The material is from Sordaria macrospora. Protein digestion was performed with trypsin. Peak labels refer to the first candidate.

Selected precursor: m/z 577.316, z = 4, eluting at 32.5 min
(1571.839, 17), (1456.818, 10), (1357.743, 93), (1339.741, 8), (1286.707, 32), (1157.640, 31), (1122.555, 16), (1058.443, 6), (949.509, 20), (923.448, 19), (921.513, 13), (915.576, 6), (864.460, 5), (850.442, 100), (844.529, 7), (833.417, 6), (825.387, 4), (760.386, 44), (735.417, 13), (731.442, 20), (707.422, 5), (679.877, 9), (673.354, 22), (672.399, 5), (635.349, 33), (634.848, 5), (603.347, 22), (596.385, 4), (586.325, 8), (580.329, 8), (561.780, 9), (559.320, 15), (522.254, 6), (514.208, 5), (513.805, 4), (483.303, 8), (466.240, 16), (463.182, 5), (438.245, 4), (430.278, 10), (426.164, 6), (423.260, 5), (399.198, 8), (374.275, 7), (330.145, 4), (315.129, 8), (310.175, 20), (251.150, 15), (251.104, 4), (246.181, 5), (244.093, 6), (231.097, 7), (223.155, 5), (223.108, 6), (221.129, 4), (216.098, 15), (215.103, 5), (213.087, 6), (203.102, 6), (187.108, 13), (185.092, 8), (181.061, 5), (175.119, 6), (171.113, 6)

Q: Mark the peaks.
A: int. IG (171.113); int. VD-CO (187.108); int. VD (215.103); b2 (216.098); int. LH-CO (223.155); int. QD (244.093); y2 (246.181); int. LH (251.150); int. AQD (315.129); y3 (374.275); a4 (438.245); b4 (466.240); y10-NH3++ (513.805); y6-NH3 (586.325); y6 (603.347); y12-H2O++ (634.848); y12-NH3++ (635.349); a7 (707.422); y7 (731.442); b7 (735.417); b8-NH3 (833.417); y8 (844.529); b8 (850.442); y17++ (864.460); a9 (921.513); b9 (949.509); y12 (1286.707); y13-H2O (1339.741); y13 (1357.743); y14 (1456.818); y15 (1571.839)

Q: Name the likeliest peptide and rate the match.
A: SQLHIGVDVAQDQAIKGGDKVK
Estimated probability: 0.99

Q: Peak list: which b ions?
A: b2, b4, b7, b8 and b9.

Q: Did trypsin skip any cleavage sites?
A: 2 found, after K16 and K20.